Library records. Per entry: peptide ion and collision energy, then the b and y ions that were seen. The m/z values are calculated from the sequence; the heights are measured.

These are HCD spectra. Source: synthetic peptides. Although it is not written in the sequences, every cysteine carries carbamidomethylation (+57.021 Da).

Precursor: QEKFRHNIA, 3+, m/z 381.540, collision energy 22
203.139 13 y2
413.720 18 b6++
443.256 21 y7++
470.741 100 b7++
507.778 23 y8++
527.283 36 b8++

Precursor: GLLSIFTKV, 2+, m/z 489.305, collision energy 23
118.086 7 y1
171.113 41 b2
246.181 13 y2
284.197 23 b3
304.194 2 y5++
347.229 12 y3
371.229 14 b4
404.252 28 y7++
430.766 3 b8++
460.794 1 y8++
484.313 4 b5
494.297 41 y4
607.381 30 y5
631.381 2 b6
694.413 100 y6
732.429 4 b7
807.497 76 y7
860.524 5 b8

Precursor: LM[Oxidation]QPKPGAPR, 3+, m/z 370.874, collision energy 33
175.119 17 y1
249.145 17 y5++
261.127 7 b2
272.172 10 y2
313.193 4 y6++
361.719 9 y7++
389.185 5 b3
400.230 21 y4
497.283 100 y5
499.266 11 y9++
625.378 10 y6
722.431 31 y7

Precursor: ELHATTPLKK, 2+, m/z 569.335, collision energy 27
147.113 15 y1
243.134 1 b2
275.208 8 y2
380.193 23 b3
448.272 100 y8++
451.230 9 b4
485.345 8 y4
496.282 3 b9++
504.814 14 y9++
552.278 3 b5
586.392 5 y5
653.325 6 b6
687.440 15 y6
758.477 34 y7
863.462 13 b8
895.536 8 y8
991.557 8 b9

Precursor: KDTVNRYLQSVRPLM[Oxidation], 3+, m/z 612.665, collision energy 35
166.053 29 y1
173.092 2 b3++
244.129 20 b2
279.137 5 y2
345.177 4 b3
357.698 4 b6++
376.190 14 y3
423.729 1 y7++
439.230 3 b7++
444.245 1 b4
495.772 7 b8++
532.291 5 y4
559.801 5 b9++
603.317 4 b10++
631.360 6 y5
639.853 3 y10++
652.852 4 b11++
696.874 19 y11++
718.392 18 y6
730.902 5 b12++
746.409 19 y12++
779.428 2 b13++
796.932 64 y13++
835.970 2 b14++
846.450 31 y7
854.446 100 y14++
877.453 2 b7
959.534 3 y8
990.537 3 b8
1122.598 2 y9

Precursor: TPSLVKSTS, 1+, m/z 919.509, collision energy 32
199.108 23 b2
286.140 30 b3
399.224 100 b4
422.225 94 y4
498.292 95 b5
521.293 28 y5
626.387 30 b6
634.377 7 y6
713.419 31 b7
721.409 6 y7
814.467 14 b8
818.462 8 y8

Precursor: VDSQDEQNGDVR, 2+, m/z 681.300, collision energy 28
175.119 22 y1
215.103 38 b2
274.187 53 y2
302.135 13 b3
446.236 22 y4
545.220 16 b5
560.279 42 y5
574.252 29 y10++
688.337 33 y6
817.380 46 y7
932.407 100 y8
1060.465 14 y9
1262.524 12 y11

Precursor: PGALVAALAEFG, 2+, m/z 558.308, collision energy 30
155.081 2 b2
223.108 100 y2
226.119 11 b3
339.203 29 b4
352.150 5 y3
423.187 4 y4
438.271 26 b5
509.308 25 b6
536.271 3 y5
580.345 58 b7
693.429 42 b8
764.466 32 b9
893.509 34 b10

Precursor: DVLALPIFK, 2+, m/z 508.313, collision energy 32
147.113 4 y1
215.103 71 b2
294.181 29 y2
309.205 2 y5++
328.187 19 b3
399.224 10 b4
401.265 5 y7++
407.265 3 y3
504.318 100 y4
617.402 41 y5
688.439 70 y6
801.523 91 y7

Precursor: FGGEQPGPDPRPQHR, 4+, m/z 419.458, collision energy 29
175.119 5 y1
205.097 2 b2
262.119 3 b3
334.846 3 y8+++
386.204 1 y10+++
391.161 5 b4
395.725 100 y6++
453.239 1 y7++
501.765 8 y8++
519.220 10 b5
530.276 7 y9++
537.289 4 y4
578.802 9 y10++
790.443 1 y6